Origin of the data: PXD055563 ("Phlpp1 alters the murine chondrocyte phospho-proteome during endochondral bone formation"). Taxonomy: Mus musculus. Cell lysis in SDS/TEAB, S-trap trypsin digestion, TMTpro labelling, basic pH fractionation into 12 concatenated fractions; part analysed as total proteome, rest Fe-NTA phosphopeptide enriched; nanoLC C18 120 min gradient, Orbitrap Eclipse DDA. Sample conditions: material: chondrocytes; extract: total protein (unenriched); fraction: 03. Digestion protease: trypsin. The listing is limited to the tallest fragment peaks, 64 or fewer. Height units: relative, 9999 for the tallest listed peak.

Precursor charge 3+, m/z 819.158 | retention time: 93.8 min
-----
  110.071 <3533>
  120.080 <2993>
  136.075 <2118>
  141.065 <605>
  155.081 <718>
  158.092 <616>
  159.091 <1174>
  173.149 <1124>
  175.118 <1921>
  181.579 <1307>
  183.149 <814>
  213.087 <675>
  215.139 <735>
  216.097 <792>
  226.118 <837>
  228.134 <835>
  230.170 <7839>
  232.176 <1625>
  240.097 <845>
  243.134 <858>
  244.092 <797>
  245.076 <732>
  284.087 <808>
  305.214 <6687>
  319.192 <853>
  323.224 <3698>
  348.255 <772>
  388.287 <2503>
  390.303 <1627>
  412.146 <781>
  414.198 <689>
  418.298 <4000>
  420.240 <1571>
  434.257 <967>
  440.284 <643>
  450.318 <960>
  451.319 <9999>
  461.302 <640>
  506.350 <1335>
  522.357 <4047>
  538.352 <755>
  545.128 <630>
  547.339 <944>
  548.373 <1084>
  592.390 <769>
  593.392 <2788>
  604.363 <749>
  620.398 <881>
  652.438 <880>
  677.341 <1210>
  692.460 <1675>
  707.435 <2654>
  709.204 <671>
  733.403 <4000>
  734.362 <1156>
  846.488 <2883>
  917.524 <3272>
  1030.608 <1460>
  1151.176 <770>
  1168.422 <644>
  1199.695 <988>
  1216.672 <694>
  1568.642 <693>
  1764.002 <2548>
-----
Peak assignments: 451.32 y1 | 305.21 tag ion | 522.36 y2 | 418.30 b1 | 733.40 b4 | 917.52 b6 | 846.49 b5 | 593.39 y3 | 1764.00 b11 | 692.46 y4 | 390.30 a1 | 1030.61 b7 | 547.34 b2 | 620.40 y6^2 | 604.36 b3 | 1216.67 b9
Peptide call: [TMTpro]-LEGELALADK[TMTpro]DVAAK[TMTpro] - 0.99
PTMs: a TMTpro tag on the N-terminus, a TMTpro tag on K10 and a TMTpro tag on K15
Calculated mass: 2454.4515 Da
Intensity explained: 44%
Cleavages seen: 12 of 14
Protein: AHNAK nucleoprotein 2 (Ahnak2, A0A7N9VR94)
Organism: Mus musculus
Measured neutral mass: 2454.452 Da
Residues whose order the peaks leave open: A8-D9, K10-D11